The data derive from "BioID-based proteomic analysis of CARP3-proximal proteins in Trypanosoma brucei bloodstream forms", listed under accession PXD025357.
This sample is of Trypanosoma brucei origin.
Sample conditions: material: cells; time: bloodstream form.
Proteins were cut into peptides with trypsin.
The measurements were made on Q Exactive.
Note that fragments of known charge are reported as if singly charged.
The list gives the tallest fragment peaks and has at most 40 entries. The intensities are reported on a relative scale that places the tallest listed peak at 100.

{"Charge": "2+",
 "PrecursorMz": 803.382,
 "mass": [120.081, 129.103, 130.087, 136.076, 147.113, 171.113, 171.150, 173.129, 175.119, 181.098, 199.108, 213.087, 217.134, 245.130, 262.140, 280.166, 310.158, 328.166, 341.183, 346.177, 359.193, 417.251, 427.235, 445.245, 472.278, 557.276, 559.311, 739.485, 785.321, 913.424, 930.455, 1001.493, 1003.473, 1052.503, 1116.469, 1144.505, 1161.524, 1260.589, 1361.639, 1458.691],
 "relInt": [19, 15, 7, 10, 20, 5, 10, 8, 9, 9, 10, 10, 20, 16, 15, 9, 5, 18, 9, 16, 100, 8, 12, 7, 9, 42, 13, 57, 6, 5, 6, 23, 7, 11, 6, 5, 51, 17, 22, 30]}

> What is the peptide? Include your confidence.
FPTVC(cam)AQNESLPDK
Probability: 0.99

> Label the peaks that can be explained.
Imm-F = 120.081, y1-H2O = 129.103, y1-NH3 = 130.087, y1 = 147.113, internal PT-CO = 171.113, internal PT-H2O = 181.098, internal PT = 199.108, internal PD = 213.087, a2 = 217.134, b2 = 245.130, y2 = 262.140, b3-H2O = 328.166, y3-H2O = 341.183, b3 = 346.177, y3 = 359.193, a4 = 417.251, b4-H2O = 427.235, b4 = 445.245, y4 = 472.278, y5 = 559.311, y8-NH3 = 913.424, y8 = 930.455, y9 = 1001.493, b10-H2O = 1116.469, y10-NH3 = 1144.505, y10 = 1161.524, y11 = 1260.589, y12 = 1361.639, y13 = 1458.691

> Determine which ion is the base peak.
m/z 359.193 is labelled y3, which refers to the last 3 residues (PDK), charge 1+.

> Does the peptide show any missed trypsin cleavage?
No missed sites.

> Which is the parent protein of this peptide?
Ribosomal protein (Tb10.05.0220, Q383V8), residues 131 to 144.

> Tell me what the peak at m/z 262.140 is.
m/z 262.140 is labelled y2, which refers to the last 2 residues (DK), charge 1+.